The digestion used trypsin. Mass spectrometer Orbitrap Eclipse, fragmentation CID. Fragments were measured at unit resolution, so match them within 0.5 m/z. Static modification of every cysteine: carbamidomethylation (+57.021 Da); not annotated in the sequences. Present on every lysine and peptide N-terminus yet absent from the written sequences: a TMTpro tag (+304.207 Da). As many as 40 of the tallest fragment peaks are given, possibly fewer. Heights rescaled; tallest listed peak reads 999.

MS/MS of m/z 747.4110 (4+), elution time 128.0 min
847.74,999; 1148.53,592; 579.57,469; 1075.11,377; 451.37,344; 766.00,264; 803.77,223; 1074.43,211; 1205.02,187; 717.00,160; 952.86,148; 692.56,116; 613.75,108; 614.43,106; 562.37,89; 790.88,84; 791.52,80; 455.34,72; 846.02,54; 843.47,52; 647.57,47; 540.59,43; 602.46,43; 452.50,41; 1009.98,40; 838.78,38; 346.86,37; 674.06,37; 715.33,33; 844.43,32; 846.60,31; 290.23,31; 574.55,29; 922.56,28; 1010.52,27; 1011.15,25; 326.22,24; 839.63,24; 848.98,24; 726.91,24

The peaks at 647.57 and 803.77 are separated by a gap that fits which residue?
The distance between the peaks is 156.20, which fits the residue mass of arginine (R), 156.10.

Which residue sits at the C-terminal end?
K, that is, lysine.

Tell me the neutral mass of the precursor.
Computed: 2985.615 Da. Method: (m/z − 1.00728) × 4.

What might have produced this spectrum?
#1 INDRFEFPEQLPLDEFLQK, 99%

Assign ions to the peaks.
346.86 (y3 2+), 451.37 (y1), 452.50 (y1 isotope), 540.59 (b6 2+), 562.37 (y2-NH3), 579.57 (y2), 613.75 (b7 2+), 647.57 (b3), 692.56 (y3), 726.91 (b9 2+), 790.88 (b10 2+), 803.77 (b4), 838.78 (b11-H2O 2+), 847.74 (b11 2+), 952.86 (b13 2+), 1074.43 (b15 2+), 1148.53 (b16 2+), 1205.02 (b17 2+)

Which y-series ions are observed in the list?
y1, y2 and y3.